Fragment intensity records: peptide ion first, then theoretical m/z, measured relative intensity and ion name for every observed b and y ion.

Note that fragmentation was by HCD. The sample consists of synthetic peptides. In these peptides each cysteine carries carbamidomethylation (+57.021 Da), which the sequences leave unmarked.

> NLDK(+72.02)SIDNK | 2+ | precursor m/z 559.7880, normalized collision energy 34
147.113 = 254 = y1
228.134 = 360 = b2
245.137 = 8 = y4^2
261.156 = 562 = y2
343.161 = 122 = b3
376.183 = 403 = y3
388.711 = 20 = y6^2
446.225 = 11 = y7^2
489.267 = 202 = y4
502.767 = 33 = y8^2
576.299 = 486 = y5
630.309 = 29 = b5
743.393 = 8 = b6
776.415 = 381 = y6
891.442 = 1000 = y7
972.463 = 7 = b8
1004.526 = 52 = y8

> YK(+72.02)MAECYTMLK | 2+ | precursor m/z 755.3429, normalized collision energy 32
147.113 = 1000 = y1
260.197 = 235 = y2
348.157 = 205 = b5^2
364.187 = 938 = b2
492.285 = 344 = y4
495.227 = 300 = b3
566.264 = 207 = b4
655.348 = 189 = y5
1146.499 = 25 = y9

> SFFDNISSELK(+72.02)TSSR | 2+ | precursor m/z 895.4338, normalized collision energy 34
175.119 = 130 = y1
235.108 = 219 = b2
262.151 = 31 = y2
349.183 = 96 = y3
382.176 = 34 = b3
450.231 = 200 = y4
497.203 = 41 = b4
611.246 = 44 = b5
650.347 = 136 = y5
724.330 = 52 = b6
763.431 = 123 = y6
892.473 = 89 = y7
979.505 = 230 = y8
1066.537 = 1000 = y9
1179.622 = 149 = y10
1293.664 = 144 = y11
1408.691 = 140 = y12
1555.760 = 45 = y13

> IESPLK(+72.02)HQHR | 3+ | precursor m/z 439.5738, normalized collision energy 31
175.119 = 161 = y1
243.134 = 129 = b2
289.151 = 39 = y4^2
312.178 = 100 = y2
330.166 = 14 = b3
389.209 = 20 = y5^2
440.236 = 1000 = y3
445.751 = 13 = y6^2
494.278 = 138 = y7^2
537.794 = 221 = y8^2
540.303 = 9 = b5
577.295 = 154 = y4
602.315 = 73 = y9^2
740.419 = 1 = b6
777.411 = 64 = y5
890.495 = 25 = y6
987.548 = 19 = y7

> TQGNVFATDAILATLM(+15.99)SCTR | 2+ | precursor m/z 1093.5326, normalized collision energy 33
175.119 = 767 = y1
230.114 = 1000 = b2
276.167 = 107 = y2
287.135 = 250 = b3
401.178 = 742 = b4
500.246 = 755 = b5
647.315 = 163 = b6
718.352 = 99 = b7
934.427 = 94 = b9

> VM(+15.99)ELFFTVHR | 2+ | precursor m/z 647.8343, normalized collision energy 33
175.119 = 434 = y1
247.111 = 408 = b2
312.178 = 129 = y2
330.185 = 30 = y5^2
376.154 = 413 = b3
403.719 = 40 = y6^2
411.246 = 123 = y3
489.238 = 68 = b4
512.294 = 263 = y4
524.782 = 35 = y8^2
598.300 = 75 = y9^2
659.362 = 527 = y5
806.431 = 947 = y6
919.515 = 443 = y7
1048.557 = 1000 = y8
1195.593 = 50 = y9

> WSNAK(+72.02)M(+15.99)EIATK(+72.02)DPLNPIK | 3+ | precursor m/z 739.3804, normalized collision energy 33
147.113 = 318 = y1
260.197 = 57 = y2
274.119 = 63 = b2
330.161 = 42 = b5^2
341.218 = 84 = y6^2
357.250 = 563 = y3
388.162 = 400 = b3
403.679 = 143 = b6^2
459.199 = 90 = b4
468.200 = 120 = b7^2
471.293 = 192 = y4
549.314 = 47 = y9^2
584.377 = 64 = y5
659.315 = 221 = b5
681.429 = 1000 = y6
796.456 = 533 = y7
806.350 = 102 = b6
879.471 = 98 = y14^2
935.393 = 290 = b7
996.572 = 243 = y8
1048.477 = 42 = b8
1097.620 = 303 = y9
1119.514 = 48 = b9
1168.657 = 357 = y10

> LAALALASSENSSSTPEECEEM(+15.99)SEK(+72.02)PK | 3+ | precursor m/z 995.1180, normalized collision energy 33
147.113 = 438 = y1
185.128 = 763 = b2
244.166 = 185 = y2
256.166 = 1000 = b3
1065.477 = 338 = y8

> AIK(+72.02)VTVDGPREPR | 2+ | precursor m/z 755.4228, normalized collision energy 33
175.119 = 180 = y1
185.128 = 42 = b2
272.172 = 989 = y2
356.198 = 1000 = y6^2
385.245 = 400 = b3
401.214 = 36 = y3
484.313 = 63 = b4
585.361 = 33 = b5
663.362 = 59 = y11^2
711.390 = 469 = y6
799.456 = 63 = b7
826.417 = 32 = y7
925.485 = 27 = y8
1026.533 = 54 = y9
1125.601 = 33 = y10
1238.674 = 363 = b11
1335.727 = 23 = b12